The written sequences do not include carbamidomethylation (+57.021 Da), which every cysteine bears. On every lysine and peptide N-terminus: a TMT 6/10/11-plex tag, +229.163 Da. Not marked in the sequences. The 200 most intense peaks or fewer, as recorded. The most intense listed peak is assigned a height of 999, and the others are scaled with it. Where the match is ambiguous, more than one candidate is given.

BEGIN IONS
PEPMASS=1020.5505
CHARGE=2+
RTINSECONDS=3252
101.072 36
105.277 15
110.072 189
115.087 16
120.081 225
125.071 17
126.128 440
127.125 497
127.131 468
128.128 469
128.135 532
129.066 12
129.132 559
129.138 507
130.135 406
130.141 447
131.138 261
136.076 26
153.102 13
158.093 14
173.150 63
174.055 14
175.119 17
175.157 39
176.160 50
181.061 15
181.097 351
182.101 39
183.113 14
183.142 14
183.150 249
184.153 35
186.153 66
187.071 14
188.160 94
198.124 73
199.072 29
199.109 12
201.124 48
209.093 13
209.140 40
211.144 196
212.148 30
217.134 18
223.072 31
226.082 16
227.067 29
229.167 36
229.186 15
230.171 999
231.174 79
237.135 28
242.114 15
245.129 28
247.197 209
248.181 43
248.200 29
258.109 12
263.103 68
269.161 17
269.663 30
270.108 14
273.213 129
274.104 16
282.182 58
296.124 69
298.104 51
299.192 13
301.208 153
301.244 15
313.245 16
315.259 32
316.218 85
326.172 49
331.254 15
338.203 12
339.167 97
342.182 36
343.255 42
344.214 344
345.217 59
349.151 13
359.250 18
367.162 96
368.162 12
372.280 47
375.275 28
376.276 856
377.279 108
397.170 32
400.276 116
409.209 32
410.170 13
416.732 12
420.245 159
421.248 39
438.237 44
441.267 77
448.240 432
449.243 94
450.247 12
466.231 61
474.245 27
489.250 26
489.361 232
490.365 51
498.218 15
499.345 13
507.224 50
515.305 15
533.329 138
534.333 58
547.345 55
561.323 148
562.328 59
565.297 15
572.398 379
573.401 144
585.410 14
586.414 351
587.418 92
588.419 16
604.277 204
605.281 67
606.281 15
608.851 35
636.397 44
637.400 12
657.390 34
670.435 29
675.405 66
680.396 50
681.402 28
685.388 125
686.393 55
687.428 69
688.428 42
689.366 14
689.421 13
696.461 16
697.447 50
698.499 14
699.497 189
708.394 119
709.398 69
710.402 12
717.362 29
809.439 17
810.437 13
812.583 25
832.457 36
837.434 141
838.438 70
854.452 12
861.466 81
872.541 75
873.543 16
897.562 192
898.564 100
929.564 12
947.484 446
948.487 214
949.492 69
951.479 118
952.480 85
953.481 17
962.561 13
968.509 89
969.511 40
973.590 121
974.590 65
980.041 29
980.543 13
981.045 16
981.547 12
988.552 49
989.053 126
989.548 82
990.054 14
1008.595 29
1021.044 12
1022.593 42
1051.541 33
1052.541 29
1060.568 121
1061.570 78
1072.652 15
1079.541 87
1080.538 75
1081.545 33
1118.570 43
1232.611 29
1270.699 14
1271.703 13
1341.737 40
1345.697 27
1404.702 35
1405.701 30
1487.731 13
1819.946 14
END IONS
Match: W[Dioxidation]LFENQPIDM[Oxidation]IK (prob. 0.90)
Chemical formula: C88[13C]8H148N18[15N]2O26S
Calculated mass: 2039.0803 Da
Matched intensity: 57%
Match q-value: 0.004
Protein: Xin actin-binding repeat-containing protein 2 (Xirp2, Q4U4S6)
Order not fixed by the main ion series: P7-D9
Peak labels: y1 = 376.28, y2 = 489.36, y3 = 636.40, b1 = 448.24, b2 = 561.32, b3 = 708.39, b4 = 837.43, b5 = 951.48, b6 = 1079.54, b9 = 1404.70, y1-NH3 = 359.25, y3-CH4SO = 572.40, y4-CH4SO = 687.43, y6-CH4SO = 897.56, b10-CH4SO = 1487.73, a1 = 420.25, a2 = 533.33, a3 = 680.40, a4 = 809.44, a6 = 1051.54, precursor-CH4SO^2 = 988.55, internal PID = 326.17, Q immonium = 101.07, F immonium = 120.08, intact tag = 230.17, reporter = 126.13, reporter = 127.13, reporter = 127.13, reporter = 128.13, reporter = 128.14, reporter = 129.13, reporter = 129.14, reporter = 130.14, reporter = 130.14, reporter = 131.14, intact tag iso1 = 231.17, y1 iso1 = 377.28, a1 iso1 = 421.25, b1 iso1 = 449.24, b1 iso2 = 450.25, y2 iso1 = 490.37, a2 iso1 = 534.33, b2 iso1 = 562.33, y3-CH4SO iso1 = 573.40, y3 iso1 = 637.40, a3 iso1 = 681.40, y4-CH4SO iso1 = 688.43, b3 iso1 = 709.40, b3 iso2 = 710.40, a4 iso1 = 810.44, b4 iso1 = 838.44, y6-CH4SO iso1 = 898.56, b5 iso1 = 952.48, b5 iso2 = 953.48, a6 iso1 = 1052.54, b6 iso1 = 1080.54, b6 iso2 = 1081.55, b9 iso1 = 1405.70

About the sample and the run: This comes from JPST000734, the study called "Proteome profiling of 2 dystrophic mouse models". Sample source (organism): Mus musculus. The proteins were cleaved with trypsin. Instrument: Q Exactive, HCD.